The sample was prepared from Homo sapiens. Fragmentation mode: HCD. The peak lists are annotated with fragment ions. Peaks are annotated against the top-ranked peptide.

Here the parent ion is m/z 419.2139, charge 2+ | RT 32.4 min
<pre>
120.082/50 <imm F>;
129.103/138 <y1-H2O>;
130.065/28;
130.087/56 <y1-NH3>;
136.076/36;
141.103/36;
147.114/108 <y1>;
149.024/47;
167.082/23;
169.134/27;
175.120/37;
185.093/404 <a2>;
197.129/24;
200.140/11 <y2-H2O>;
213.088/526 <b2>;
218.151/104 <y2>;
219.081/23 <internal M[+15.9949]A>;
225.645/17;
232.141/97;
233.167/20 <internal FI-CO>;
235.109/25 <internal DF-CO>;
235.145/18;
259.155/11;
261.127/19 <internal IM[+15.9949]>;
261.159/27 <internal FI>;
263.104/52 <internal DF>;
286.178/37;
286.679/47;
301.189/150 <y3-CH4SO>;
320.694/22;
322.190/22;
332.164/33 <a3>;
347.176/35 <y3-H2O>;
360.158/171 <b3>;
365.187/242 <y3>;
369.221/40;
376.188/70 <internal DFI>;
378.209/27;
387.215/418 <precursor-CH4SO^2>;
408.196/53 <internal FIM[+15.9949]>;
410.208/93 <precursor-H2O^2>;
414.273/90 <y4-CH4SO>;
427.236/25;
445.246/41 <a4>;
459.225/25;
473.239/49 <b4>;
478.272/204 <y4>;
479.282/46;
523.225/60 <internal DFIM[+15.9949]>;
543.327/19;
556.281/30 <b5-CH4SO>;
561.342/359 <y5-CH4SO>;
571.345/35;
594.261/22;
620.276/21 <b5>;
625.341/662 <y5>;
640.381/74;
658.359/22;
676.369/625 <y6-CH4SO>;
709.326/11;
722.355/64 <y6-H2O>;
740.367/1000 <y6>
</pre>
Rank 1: PDFIM[+15.9949]AK 99%
Theoretical neutral mass: 836.4102 Da | Precursor error: +3.6 ppm | Bonds covered: 6 of 6 | Precursor neutral mass: 836.413 Da | Order not fixed by the main ion series: none